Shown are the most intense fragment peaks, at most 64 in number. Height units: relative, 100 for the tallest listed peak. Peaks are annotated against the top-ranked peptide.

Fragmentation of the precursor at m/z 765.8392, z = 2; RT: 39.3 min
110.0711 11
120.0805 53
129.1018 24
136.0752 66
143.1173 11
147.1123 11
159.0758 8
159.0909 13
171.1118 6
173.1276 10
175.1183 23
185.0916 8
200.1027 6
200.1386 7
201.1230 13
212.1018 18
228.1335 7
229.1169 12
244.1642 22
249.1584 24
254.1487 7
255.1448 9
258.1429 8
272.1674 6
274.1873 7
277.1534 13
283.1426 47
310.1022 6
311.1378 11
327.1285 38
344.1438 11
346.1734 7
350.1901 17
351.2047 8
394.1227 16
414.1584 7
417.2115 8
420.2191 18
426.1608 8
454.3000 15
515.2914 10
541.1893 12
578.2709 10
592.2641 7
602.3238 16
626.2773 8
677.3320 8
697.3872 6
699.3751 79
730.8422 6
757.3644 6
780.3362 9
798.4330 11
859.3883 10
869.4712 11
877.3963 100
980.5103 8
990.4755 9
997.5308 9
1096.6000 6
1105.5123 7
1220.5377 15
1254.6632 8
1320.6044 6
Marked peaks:
175.1183  y1 +R
420.2191  y4 +STG
592.2641  y6 +GD
780.3362  y8 +TS
877.3963  y9 +P
990.4755  y10 +L
1105.5123  y11 +D
1220.5377  y12 +D
311.1378  b2 +FY
426.1608  b3 +D
541.1893  b4 +D
859.3883  y9-18
283.1426  a2
344.1438  int DDL
394.1227  int YDD
120.0805  imm(F)
136.0752  imm(Y)
Candidate peptides:
1. FYDDLPTSGDSTGR: 99%
Error: +0.3 ppm | Matched intensity: 42% | Source protein: Fumarate hydratase (PTTT1_LOCUS54526, A0A8J9SH13) | Taxon: Phaeodactylum tricornutum | Precursor neutral mass: 1529.664 Da | Order taken from the database: F1-Y2, T7-S8, G9-D10, S11-G13

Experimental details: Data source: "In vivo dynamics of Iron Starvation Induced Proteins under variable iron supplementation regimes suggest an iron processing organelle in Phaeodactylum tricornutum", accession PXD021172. Sampled organism(s): Phaeodactylum tricornutum. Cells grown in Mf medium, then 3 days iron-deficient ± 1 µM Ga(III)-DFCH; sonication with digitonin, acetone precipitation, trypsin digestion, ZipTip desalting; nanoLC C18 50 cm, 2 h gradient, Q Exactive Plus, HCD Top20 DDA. Experimental condition: material: cells. The proteins were cleaved with trypsin. Measured on Q Exactive Plus.